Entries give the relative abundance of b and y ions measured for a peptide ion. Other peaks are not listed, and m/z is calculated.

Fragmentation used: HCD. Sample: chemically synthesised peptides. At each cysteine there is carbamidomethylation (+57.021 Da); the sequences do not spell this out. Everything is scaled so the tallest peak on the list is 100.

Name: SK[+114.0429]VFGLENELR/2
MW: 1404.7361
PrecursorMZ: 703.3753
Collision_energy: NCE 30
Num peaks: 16
175.1190 6 y1
288.2030 9 y2
330.1772 27 b2
417.2456 2 y3
429.2456 40 b3
531.2885 10 y4
576.3140 10 b4
633.3355 2 b5
659.8593 4 y10++
660.3311 16 y5
746.4196 3 b6
773.4152 9 y6
830.4366 56 y7
875.4622 2 b7
977.5051 100 y8
1076.5735 80 y9

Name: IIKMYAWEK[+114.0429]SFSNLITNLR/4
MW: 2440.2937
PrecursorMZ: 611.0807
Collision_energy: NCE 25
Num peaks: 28
175.1190 3 y1
227.1754 7 b2
252.1505 3 y4++
288.2030 2 y2
308.6925 4 y5++
325.1907 1 b5++
355.2704 1 b3
365.2345 1 y6++
402.2459 7 y3
453.7489 3 b7++
503.2936 100 y4
518.2703 3 b8++
609.3151 3 b14+++
616.3777 48 y5
639.3392 2 b9++
649.3742 4 b5
703.8912 6 y11++
720.4113 10 b6
729.4617 7 y6
739.0491 4 y17+++
756.3894 2 b11++
768.4125 3 y12++
799.9054 4 b12++
856.9269 33 b13++
861.4521 3 y13++
906.4906 8 b7
913.4689 28 b14++
1035.5332 4 b8

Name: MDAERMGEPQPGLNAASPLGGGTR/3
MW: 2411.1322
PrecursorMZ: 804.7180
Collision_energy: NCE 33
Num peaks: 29
175.1190 16 y1
247.0747 10 b2
318.1118 7 b3
329.1876 11 y7++
390.2096 6 y4
408.2221 9 y9++
447.2310 22 y5
509.2101 5 b9++
560.3151 9 y6
573.2393 9 b10++
603.2555 16 b5
634.3413 21 y14++
657.3679 82 y7
734.2960 7 b6
744.3999 80 y8
791.3174 7 b7
799.3585 4 b15++
815.4370 92 y9
886.4741 49 y10
920.3600 100 b8
983.4998 12 y20++
1000.5170 78 y11
1017.4128 7 b9
1113.6011 12 y12
1145.4714 94 b10
1170.6226 21 y13
1267.6753 48 y14
1299.5457 12 b12
1412.6296 5 b13

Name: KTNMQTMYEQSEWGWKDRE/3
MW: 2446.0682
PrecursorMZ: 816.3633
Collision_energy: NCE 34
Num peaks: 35
148.0604 4 y1
230.1499 9 b2
302.1496 2 b5++
304.1616 64 y2
344.1928 5 b3
352.6734 7 b6++
367.1850 5 y5++
395.6957 17 y6++
418.1937 2 b7++
419.1885 38 y3
488.7354 27 y7++
547.2834 48 y4
553.2567 3 y8++
564.2466 1 b9++
596.7727 8 y9++
603.2919 11 b5
660.8020 4 y10++
671.7919 2 b11++
704.3396 19 b6
725.3233 5 y11++
733.3628 26 y5
790.3842 100 y6
806.8550 5 y12++
835.3801 27 b7
872.3752 3 y13++
922.8990 4 y14++
976.4636 54 y7
998.4434 13 b8
1105.5061 18 y8
1109.4701 4 y17++
1127.4860 11 b9
1192.5382 25 y9
1255.5446 2 b10
1320.5967 7 y10
1449.6393 3 y11

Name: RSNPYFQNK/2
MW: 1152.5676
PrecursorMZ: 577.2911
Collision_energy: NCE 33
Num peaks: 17
147.1128 24 y1
228.1217 5 b4++
261.1557 46 y2
309.6534 11 b5++
358.1833 72 b3
383.1876 4 b6++
389.2143 7 y3
455.2361 7 b4
536.2827 13 y4
618.2994 100 b5
699.3461 2 y5
765.3679 88 b6
796.3988 7 y6
893.4265 67 b7
910.4418 7 y7
997.4738 1 y8
1007.4694 21 b8

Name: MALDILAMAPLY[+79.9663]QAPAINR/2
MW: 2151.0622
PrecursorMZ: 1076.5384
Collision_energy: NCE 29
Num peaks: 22
175.1190 2 y1
203.0849 4 b2
289.1619 6 y2
316.1689 4 b3
402.2459 2 y3
431.1959 21 b4
544.2800 16 b5
570.3358 20 y5
611.8026 4 y10++
641.3729 6 y6
647.3212 1 y11++
657.3640 7 b6
728.4011 15 b7
769.4315 4 y7
859.4416 5 b8
930.4787 5 b9
1012.4612 4 y8
1222.5980 100 y10
1293.6351 40 y11
1424.6757 22 y12
1495.7128 21 y13
1608.7968 10 y14

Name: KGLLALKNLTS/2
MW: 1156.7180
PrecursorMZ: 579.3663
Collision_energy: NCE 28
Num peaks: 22
106.0499 2 y1
186.1237 8 b2
207.0975 45 y2
299.2078 20 b3
320.1816 5 y3
362.7576 2 b7++
412.2918 45 b4
419.7791 10 b8++
434.2245 4 y4
476.3211 48 b9++
483.3289 37 b5
526.8450 100 b10++
562.3195 26 y5
596.4130 58 b6
675.4036 21 y6
724.5080 25 b7
746.4407 30 y7
838.5509 10 b8
859.5247 16 y8
951.6349 28 b9
972.6088 6 y9
1029.6302 24 y10

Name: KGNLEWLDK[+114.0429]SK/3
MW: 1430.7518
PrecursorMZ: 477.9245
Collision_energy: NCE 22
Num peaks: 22
147.1128 3 y1
234.1448 9 y2
271.6503 3 b5++
296.1585 7 y4++
300.1666 4 b3
352.7005 21 y5++
364.6899 15 b6++
413.2507 14 b4
421.2320 3 b7++
445.7402 14 y6++
476.2827 15 y3
478.7455 1 b8++
542.2933 47 b5
591.3097 100 y4
599.8144 4 b9++
643.3304 3 b10++
652.3357 3 y10++
704.3937 35 y5
728.3726 64 b6
841.4567 6 b7
890.4730 14 y6
956.4836 2 b8

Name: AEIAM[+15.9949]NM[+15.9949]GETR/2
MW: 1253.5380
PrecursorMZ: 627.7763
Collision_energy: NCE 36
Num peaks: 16
175.1190 13 y1
201.0870 100 b2
276.1666 37 y2
314.1711 27 b3
362.1581 2 y6++
385.2082 8 b4
405.2092 4 y3
435.6758 11 y7++
462.2307 29 y4
471.1944 9 y8++
527.7365 3 y9++
609.2661 15 y5
723.3090 41 y6
870.3444 22 y7
941.3815 40 y8
1054.4656 7 y9

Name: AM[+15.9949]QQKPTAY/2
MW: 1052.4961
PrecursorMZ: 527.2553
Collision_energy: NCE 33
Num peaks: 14
182.0812 100 y1
219.0798 39 b2
253.1183 22 y2
347.1384 10 b3
354.1660 4 y3
401.1998 6 b7++
451.2187 37 y4
475.1969 12 b4
491.7368 9 y8++
579.3137 36 y5
707.3723 7 y6
801.3923 13 b7
835.4308 18 y7
872.4294 11 b8

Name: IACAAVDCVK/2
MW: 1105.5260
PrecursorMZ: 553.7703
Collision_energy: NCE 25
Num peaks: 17
147.1128 4 y1
185.1284 27 b2
246.1812 1 y2
345.1591 29 b3
406.2119 5 y3
416.1962 8 b4
461.7097 100 y8++
487.2333 7 b5
497.2282 15 y9++
521.2388 17 y4
586.3018 3 b6
620.3073 27 y5
691.3444 55 y6
762.3815 62 y7
922.4121 65 y8
960.4277 1 b9
993.4492 29 y9

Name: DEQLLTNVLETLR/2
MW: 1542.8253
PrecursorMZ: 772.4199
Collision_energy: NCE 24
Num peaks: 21
175.1190 8 y1
245.0768 16 b2
288.2030 6 y2
373.1354 70 b3
389.2507 17 y3
486.2195 58 b4
518.2933 28 y4
599.3035 26 b5
631.3774 30 y5
650.3852 11 y11++
700.3512 10 b6
730.4457 12 y6
814.3941 2 b7
844.4887 35 y7
913.4625 13 b8
945.5364 100 y8
1026.5466 4 b9
1058.6205 63 y9
1155.5892 2 b10
1171.7045 26 y10
1299.7631 2 y11

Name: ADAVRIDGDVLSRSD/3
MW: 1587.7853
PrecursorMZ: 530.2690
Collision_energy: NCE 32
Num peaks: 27
134.0448 3 y1
187.0713 28 b2
221.0768 3 y2
258.1085 8 b3
289.1506 8 y5++
338.6848 2 y6++
377.1779 5 y3
457.2223 3 b9++
464.2100 77 y4
513.2780 4 b5
577.2940 88 y5
616.8151 16 y11++
626.3621 2 b6
666.3493 27 y12++
676.3624 16 y6
684.8651 2 b13++
701.8679 100 y13++
728.3812 5 b14++
741.3890 5 b7
759.3813 46 y14++
791.3893 2 y7
798.4105 3 b8
848.4108 7 y8
913.4374 60 b9
963.4378 2 y9
1012.5058 17 b10
1076.5219 1 y10